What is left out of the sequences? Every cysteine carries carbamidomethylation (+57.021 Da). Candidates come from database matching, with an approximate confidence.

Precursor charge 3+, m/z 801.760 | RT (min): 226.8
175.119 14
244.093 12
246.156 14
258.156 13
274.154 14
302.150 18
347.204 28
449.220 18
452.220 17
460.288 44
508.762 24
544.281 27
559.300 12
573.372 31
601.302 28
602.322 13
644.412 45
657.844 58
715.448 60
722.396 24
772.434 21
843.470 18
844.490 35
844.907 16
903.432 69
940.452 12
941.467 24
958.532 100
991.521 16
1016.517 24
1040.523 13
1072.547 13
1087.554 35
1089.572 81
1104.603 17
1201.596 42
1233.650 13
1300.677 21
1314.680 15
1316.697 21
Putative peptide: RTPGFTGADLANLMNEAAILTAR
Reliability: 90%
PTMs: none; Elemental formula: C103H171N31O33S; Theoretical neutral mass: 2402.2376 Da; Share of listed intensity explained: 80%; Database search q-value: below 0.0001; Measured neutral mass: 2402.258 Da; Order taken from the database: R1-T2, P3-F5, T6-D9
Fragment matches: 958.532 is y9 | 1089.572 is y10 | 903.432 is b9 | 715.448 is y7 | 657.844 is b13(2+) | 644.412 is y6 | 460.288 is y4 | 1201.596 is b12 | 844.490 is y8 | 1087.554 is b11 | 573.372 is y5 | 601.302 is b12(2+) | 347.204 is y3 | 544.281 is b11(2+) | 1016.517 is b10 | 508.762 is b10(2+) | 1316.697 is y12 | 302.150 is int PGF | 452.220 is b9(2+) | 844.907 is b16(2+) | 1314.680 is b13 | 175.119 is y1 | 246.156 is y2 | 258.156 is b2 | 1072.547 is y10-NH3 | 559.300 is b5 | 244.093 is int NE

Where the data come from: Protein digestion was performed with trypsin. The peptide ions were fragmented by HCD; the mass spectrometer was Q Exactive.